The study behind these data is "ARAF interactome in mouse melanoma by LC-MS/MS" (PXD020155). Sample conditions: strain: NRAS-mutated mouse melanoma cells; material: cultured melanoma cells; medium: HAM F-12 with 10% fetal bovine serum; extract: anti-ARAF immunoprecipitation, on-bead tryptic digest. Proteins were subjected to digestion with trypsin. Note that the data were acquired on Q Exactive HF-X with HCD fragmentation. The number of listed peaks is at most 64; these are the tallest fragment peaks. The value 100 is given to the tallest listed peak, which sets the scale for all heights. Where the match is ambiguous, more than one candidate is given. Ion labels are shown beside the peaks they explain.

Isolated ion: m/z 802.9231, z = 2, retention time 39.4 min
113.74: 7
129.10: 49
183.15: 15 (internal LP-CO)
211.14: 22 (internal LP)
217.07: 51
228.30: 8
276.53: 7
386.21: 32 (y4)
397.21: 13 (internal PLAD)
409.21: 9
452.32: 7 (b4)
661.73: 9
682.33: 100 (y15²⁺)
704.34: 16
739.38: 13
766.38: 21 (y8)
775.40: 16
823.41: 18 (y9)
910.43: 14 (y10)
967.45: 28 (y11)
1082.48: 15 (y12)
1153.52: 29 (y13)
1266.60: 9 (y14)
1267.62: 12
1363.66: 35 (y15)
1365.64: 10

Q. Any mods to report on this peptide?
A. The answer is no.

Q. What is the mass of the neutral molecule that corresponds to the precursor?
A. A neutral mass of 1603.832 Da follows from (m/z − 1.00728) × 2.

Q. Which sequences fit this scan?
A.
  KLPLADGSGPGPEPGGR, 0.99